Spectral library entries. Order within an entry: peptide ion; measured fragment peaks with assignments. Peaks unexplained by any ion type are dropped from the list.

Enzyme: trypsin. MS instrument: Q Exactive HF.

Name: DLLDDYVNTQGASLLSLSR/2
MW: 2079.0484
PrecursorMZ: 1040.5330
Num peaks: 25
136.076 316 Imm-Y
175.119 138 y1
201.123 747 a2
229.119 554 b2
245.126 42 y2-NH3
251.102 82 internal DY-CO
262.151 212 y2
279.098 90 internal DY
342.202 141 b3
344.144 279 internal LDD
375.233 70 y3
394.122 200 internal DDY
457.227 71 b4
462.267 454 y4
554.246 71 b5-H2O
572.253 51 b5
575.350 265 y5
775.467 265 y7
846.505 83 y8
903.528 999 y9
1031.585 300 y10
1132.632 404 y11
1229.648 263 y12-NH3
1246.672 966 y12
1345.737 385 y13
ID confidence: confident, 99%